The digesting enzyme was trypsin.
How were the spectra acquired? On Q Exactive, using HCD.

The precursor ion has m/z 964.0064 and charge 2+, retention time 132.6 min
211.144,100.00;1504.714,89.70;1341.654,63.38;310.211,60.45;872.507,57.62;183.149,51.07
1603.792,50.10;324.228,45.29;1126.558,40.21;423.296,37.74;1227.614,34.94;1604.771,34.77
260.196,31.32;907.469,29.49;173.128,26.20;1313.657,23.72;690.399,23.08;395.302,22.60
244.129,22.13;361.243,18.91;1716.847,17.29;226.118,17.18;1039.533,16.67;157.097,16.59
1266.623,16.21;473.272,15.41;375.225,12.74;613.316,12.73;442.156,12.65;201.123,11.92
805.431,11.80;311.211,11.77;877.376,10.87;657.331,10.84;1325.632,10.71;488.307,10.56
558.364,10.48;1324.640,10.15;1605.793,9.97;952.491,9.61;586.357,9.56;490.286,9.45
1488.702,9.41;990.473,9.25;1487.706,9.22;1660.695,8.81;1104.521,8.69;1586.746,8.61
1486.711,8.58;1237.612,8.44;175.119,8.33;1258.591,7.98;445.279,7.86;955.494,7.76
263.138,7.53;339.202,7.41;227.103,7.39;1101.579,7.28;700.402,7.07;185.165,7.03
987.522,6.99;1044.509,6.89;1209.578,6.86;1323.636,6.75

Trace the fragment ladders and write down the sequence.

Precursor neutral mass is 1925.998 Da (m/z 964.0064, charge state 2+).

y ions, from the C-terminus, starting at water plus a proton (19.018):
y2 260.196: +241.178 = a gap (could be K + L/I, in either order)
y3 361.243: +101.047 = T
y4 490.286: +129.043 = E
y6 690.399: +200.113 = a gap (could be L/I + S, or T + V, in either order)
y7 805.431: +115.032 = D
y8 952.491: +147.060 = F
y9 1039.533: +87.042 = S
y10 1126.558: +87.025 = S
y11 1227.614: +101.056 = T
y12 1341.654: +114.040 = N
y13 1504.714: +163.060 = Y
y14 1603.792: +99.078 = V
Final y -> MH+: 323.21 = a gap (residues unknown)

b ladder, starting at 1.007 for a proton, read from the N-terminus:
b2 211.144: +210.137 = a gap (could be L/I + P, in either order)
b3 324.228: +113.084 = L/I
b4 423.296: +99.068 = V
b5 586.357: +163.061 = Y
b6 700.402: +114.045 = N
b(n) 1237.612: +537.210 = a gap (residues unknown)
b(n) 1324.640: +87.028 = S

b 1324.640 plus y 490.286 differs from the neutral mass plus two protons by 113.09 = L/I

The steps fix {210.137}LVYNTSSFDSLET{241.178}, where a mass stands for residues that they leave open. Leu and Ile weigh the same, so both are written L.

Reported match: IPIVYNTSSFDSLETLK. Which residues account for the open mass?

210.137: IP, 210.137 by calculation
241.178: LK, 241.179 by calculation
Total: 1925.999 Da calculated, 1925.998 Da from the precursor.

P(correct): 0.99
Assignments: 173.128 [internal-SL-CO]; 183.149 [a2]; 201.123 [internal-SL]; 211.144 [b2]; 260.196 [y2]; 263.138 [internal-VY]; 310.211 [internal-PIV]; 324.228 [b3]; 361.243 [y3]; 395.302 [a4]; 423.296 [b4]; 473.272 [internal-PIVY]; 490.286 [y4]; 558.364 [a5]; 586.357 [b5]; 690.399 [y6]; 700.402 [b6]; 805.431 [y7]; 907.469 [y16++]; 952.491 [y8]; 955.494 [parent-NH3++]; 1039.533 [y9]; 1126.558 [y10]; 1227.614 [y11]; 1237.612 [b11]; 1323.636 [y12-H2O]; 1324.640 [b12]; 1325.632 [b12 M+1]; 1341.654 [y12]; 1486.711 [y13-H2O]; 1487.706 [y13-NH3]; 1488.702 [y13-NH3 M+1]; 1504.714 [y13]; 1586.746 [y14-NH3]; 1603.792 [y14]; 1716.847 [y15]
Probably co-isolated: GVSIGGYGELHYINNPDNDPSSIIDLK (3+), giving 157.097 [b2]; 244.129 [b3]; 375.225 [y3]; 488.307 [y4]; 872.507 [y8]; 1101.579 [y10]; 1313.657 [y12]